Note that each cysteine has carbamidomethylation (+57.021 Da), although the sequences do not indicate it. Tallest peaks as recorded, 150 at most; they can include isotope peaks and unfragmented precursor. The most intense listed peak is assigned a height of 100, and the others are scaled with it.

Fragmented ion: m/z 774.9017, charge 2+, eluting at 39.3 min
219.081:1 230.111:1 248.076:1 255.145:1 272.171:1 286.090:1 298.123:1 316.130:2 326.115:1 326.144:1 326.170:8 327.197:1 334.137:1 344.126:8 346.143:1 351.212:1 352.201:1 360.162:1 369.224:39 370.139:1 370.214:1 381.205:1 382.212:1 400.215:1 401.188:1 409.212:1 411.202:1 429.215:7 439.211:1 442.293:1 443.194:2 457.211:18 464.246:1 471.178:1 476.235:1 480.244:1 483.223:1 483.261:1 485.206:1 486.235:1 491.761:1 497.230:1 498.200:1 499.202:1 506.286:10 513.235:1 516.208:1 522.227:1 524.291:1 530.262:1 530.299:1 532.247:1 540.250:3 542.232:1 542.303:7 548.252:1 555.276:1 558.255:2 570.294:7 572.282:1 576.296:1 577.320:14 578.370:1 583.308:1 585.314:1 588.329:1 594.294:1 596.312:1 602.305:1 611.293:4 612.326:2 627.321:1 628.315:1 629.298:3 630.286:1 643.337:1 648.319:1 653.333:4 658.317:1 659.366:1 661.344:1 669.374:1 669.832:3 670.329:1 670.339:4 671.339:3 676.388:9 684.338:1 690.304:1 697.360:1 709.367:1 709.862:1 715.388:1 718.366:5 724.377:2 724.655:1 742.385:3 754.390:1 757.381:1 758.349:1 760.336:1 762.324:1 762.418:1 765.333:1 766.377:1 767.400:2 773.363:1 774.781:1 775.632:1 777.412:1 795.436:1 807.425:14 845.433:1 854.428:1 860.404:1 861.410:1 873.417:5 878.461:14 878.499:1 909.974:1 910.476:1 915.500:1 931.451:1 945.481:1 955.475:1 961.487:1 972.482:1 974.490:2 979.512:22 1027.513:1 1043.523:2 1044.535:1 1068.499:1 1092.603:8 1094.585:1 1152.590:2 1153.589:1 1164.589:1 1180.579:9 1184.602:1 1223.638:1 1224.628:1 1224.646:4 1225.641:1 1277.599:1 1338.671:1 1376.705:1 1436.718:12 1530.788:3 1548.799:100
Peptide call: LPDMLTAMVAHPPR
Confidence in the match: 99%
Mods: none | Theoretical neutral mass: 1547.7952 Da | Precursor mass error: -4.1 ppm | Backbone bonds with an ion: 12 of 13 | From protein: Aerobic-type carbon monoxide dehydrogenase, large subunit CoxL (CCNA_00021, A0A0H3C4A2) | Position in protein: 227-240
Fragment assignments: y2 272.171, y3 369.224, y4 506.286, y5 577.320, y6 676.388, y7 807.425, y8 878.461, y9 979.512, y10 1092.603, y11 1223.638, y11²⁺ 612.326, y12 1338.671, y12²⁺ 669.832, y13²⁺ 718.366, b3 326.170, b4 457.211, b5 570.294, b7 742.385, b8 873.417, b9 972.482, b10 1043.523, b11 1180.579, y2-NH3 255.145, y3-H2O 351.212, y3-NH3 352.201, y6-NH3 659.366, y9-H2O 961.487, y13-H2O²⁺ 709.367, b6-H2O 653.333, b7-H2O 724.377, a4 429.215, a5 542.303, a11 1152.590, precursor-NH3²⁺ 766.377, precursor 1548.799, PDM internal 344.126, MVAH internal 439.211, PDMLT internal 558.255, PDMLTA internal 629.298, y12²⁺ M+1 670.329, y12²⁺ M+1 670.339, y13-H2O²⁺ M+1 709.862, b10 M+1 1044.535, a11 M+1 1153.589

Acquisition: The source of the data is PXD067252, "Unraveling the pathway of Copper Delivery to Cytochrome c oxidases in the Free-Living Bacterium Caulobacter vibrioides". Species sampled: Caulobacter vibrioides NA1000. Sample conditions: strain: NA1000; material: whole cells. Peptides were produced with trypsin as the protease. Which instrument? timsTOF Pro.